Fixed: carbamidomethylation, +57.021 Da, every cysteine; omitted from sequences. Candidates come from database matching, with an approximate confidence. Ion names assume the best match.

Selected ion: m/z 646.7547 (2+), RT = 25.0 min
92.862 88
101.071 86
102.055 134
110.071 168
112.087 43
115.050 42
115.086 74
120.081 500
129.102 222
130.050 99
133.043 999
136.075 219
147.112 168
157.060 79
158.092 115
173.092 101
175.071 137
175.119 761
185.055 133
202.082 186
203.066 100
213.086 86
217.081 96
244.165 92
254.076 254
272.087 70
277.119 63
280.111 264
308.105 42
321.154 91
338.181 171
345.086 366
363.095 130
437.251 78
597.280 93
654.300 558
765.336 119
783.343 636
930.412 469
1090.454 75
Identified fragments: 175.119 (y1), 338.181 (y2), 437.251 (y3), 597.280 (y4), 654.300 (y5), 783.343 (y6), 930.412 (y7), 203.066 (b2), 363.095 (b3), 158.092 (y1-NH3), 321.154 (y2-NH3), 765.336 (y6-H2O), 185.055 (b2-H2O), 345.086 (b3-H2O), 175.071 (a2), 277.119 (FE internal), 280.111 (CF-CO internal), 308.105 (CF internal), 102.055 (imm. E), 112.087 (imm. R-NH3), 120.081 (imm. F), 133.043 (imm. C(cam)), 136.075 (imm. Y)
Plausible peptides:
* DSCFEGCVYR - 0.99
Calculated monoisotopic mass: 1291.4962 Da
Precursor error: -1.0 ppm
Bond coverage: 8 of 9
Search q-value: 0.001
Observed mass: 1291.495 Da
Order not shown by the fragments: D1-S2

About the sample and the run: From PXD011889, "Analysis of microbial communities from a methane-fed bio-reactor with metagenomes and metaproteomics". Urea lysis with sonication, reduction/alkylation, two-step trypsin digestion, high-pH reverse-phase fractionation pooled into four fractions; nanoLC (EASY-nLC 1000) C18 gradient, NSI, Q Exactive Plus data-dependent MS/MS (top 20). Digestion protease: trypsin. For these measurements the instrument was Q Exactive Plus and fragmentation was done by HCD.